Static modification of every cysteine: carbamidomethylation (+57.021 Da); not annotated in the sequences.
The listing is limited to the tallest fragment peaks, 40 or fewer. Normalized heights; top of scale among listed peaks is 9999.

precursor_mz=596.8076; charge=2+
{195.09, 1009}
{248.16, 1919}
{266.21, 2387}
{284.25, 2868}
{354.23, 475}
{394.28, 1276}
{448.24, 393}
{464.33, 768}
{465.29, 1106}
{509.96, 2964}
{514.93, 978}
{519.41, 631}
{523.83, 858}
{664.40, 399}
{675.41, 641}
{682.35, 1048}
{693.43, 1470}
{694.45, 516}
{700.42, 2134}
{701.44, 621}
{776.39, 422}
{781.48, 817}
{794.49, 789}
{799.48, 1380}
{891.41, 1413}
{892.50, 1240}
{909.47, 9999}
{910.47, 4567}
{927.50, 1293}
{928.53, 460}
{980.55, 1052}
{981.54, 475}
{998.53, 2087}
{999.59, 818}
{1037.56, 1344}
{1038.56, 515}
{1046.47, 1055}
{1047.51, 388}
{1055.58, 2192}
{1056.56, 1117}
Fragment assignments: {"284.25": "y2 +HK", "700.42": "y6", "799.48": "y7 +V", "927.50": "y8 +Q", "464.33": "y8^2", "998.53": "y9 +A", "1055.58": "y10 +G", "195.09": "b2 +HG", "394.28": "b4 +AQ", "693.43": "b7 +VTV", "794.49": "b8 +T", "909.47": "b9 +D", "1046.47": "b10 +H", "523.83": "b10^2", "682.35": "y6-18", "781.48": "y7-18", "980.55": "y9-18", "1037.56": "y10-18", "519.41": "y10-18^2", "248.16": "b3-18", "675.41": "b7-18", "776.39": "b8-18", "891.41": "b9-18", "465.29": "a5", "266.21": "b3 or y2-18", "694.45": "b7 iso1", "701.44": "y6 iso1", "910.47": "b9 iso1", "928.53": "y8 iso1", "999.59": "y9 iso1", "1047.51": "b10 iso1", "1056.56": "y10 iso1"}
ID: HGAQVTVTDHK - 99%
Modifications: none | Theoretical neutral mass: 1191.5996 Da | Precursor mass error: +0.8 ppm | Share of listed intensity explained: 87% | Bond coverage: 9 of 10 | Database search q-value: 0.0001 | Protein: UDP-N-acetylmuramoylalanine--D-glutamate ligase (murD, Q6MIF8) | Order not fixed by the main ion series: T6-V7

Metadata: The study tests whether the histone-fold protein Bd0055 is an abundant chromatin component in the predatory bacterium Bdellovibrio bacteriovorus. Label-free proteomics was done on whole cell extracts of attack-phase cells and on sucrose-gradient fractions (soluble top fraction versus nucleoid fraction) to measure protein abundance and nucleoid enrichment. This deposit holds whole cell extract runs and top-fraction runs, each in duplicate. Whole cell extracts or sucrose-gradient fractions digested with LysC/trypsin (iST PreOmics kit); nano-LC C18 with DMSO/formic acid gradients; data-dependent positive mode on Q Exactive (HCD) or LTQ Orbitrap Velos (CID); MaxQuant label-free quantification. Recorded for this sample: organism: Bdellovibrio bacteriovorus; material: cells; extract: sucrose gradient top fraction (soluble cytosolic proteins); method: LTQ Orbitrap Velos, CID, 120 min stepped gradient. Cleaved with trypsin. Method used for fragmentation: CID. Fragment m/z values are accurate only to about 0.5.